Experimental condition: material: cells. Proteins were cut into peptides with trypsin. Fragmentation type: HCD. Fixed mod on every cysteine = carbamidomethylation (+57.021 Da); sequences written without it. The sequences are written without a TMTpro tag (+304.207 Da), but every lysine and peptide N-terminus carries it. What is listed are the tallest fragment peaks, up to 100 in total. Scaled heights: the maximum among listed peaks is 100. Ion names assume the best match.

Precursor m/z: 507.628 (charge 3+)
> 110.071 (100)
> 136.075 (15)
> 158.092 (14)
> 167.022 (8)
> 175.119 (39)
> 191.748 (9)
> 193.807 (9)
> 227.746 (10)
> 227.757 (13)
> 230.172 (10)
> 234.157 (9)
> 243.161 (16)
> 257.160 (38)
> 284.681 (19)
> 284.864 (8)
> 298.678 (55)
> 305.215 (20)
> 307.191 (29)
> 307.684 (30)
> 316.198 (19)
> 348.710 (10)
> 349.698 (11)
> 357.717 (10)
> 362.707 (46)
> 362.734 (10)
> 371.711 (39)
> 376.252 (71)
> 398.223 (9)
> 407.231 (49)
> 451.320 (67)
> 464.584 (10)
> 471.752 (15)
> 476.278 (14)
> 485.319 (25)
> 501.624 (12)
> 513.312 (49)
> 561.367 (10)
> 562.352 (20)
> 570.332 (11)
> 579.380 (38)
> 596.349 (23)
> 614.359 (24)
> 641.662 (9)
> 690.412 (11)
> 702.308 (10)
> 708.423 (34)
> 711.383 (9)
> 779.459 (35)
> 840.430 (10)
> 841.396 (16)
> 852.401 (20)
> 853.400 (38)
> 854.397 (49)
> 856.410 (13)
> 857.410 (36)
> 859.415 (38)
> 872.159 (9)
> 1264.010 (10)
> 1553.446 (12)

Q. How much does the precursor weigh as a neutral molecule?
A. First m/z − 1.00728, then × 3: 1519.862 Da.

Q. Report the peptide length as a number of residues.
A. The peptide is 8 residues long.

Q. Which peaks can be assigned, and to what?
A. 451.320 is y1 +K, 579.380 is y2 +Q, 708.423 is y3 +E, 779.459 is y4 +A, 376.252 is b1 +A, 513.312 is b2 +H, 257.160 is b2++, 614.359 is b3 +T, 307.684 is b3++, 371.711 is b4++ +Q, 407.231 is b5++ +A, 471.752 is b6++ +E, 561.367 is y2-H2O, 562.352 is y2-NH3, 690.412 is y3-H2O, 596.349 is b3-H2O, 298.678 is b3-H2O++, 362.707 is b4-H2O++, 398.223 is b5-H2O++, 485.319 is a2, 501.624 is precursor-H2O+++, 110.071 is Imm-H, 305.215 is cleaved tag

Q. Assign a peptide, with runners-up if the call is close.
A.
  AHTQAEQK (0.99)

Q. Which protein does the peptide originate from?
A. Max-like protein X (MLX, Q9UH92), residues 133 to 140.

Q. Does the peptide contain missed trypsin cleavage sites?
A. Count: 0.

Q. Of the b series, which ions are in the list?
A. b1, b2, b3, b4, b5 and b6.

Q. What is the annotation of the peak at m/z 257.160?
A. The annotation at m/z 257.160 is b2++, which stands for the first 2 residues (AH), charge 2+.